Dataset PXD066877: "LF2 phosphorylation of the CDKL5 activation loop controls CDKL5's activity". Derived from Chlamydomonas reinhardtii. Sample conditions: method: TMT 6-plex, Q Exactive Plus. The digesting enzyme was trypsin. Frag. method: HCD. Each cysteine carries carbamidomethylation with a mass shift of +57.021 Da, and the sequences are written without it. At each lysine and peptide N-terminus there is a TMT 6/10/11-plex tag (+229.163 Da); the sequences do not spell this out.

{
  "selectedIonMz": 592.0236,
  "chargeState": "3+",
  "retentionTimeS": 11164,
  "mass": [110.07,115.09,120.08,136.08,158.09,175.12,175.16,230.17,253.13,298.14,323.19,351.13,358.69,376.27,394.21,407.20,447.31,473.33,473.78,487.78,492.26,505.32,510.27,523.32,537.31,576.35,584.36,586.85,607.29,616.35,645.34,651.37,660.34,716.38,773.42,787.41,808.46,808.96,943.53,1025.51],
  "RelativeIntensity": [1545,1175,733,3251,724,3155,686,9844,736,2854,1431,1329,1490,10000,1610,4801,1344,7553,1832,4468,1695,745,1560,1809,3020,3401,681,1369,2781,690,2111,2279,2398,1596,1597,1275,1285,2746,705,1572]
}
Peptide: EKEEVVEPK (99%)
Modifications: only the fixed ones; Theoretical neutral mass: 1773.0493 Da; Precursor error: -0.2 ppm; Backbone bonds with an ion: 5 of 8; Source protein: AAA+ ATPase domain-containing protein (CHLRE_02g107350v5, A0A2K3E2Q0); Organism: Chlamydomonas reinhardtii; Observed mass: 1773.049 Da; Residues the ladder does not order: E1-E4
Matched peaks: y1 376.27; y2 473.33; b4++ 487.78; b5++ 537.31; b6++ 586.85; b7++ 651.37; y3-H2O 584.36; internal-KEE 616.35; cleaved tag 230.17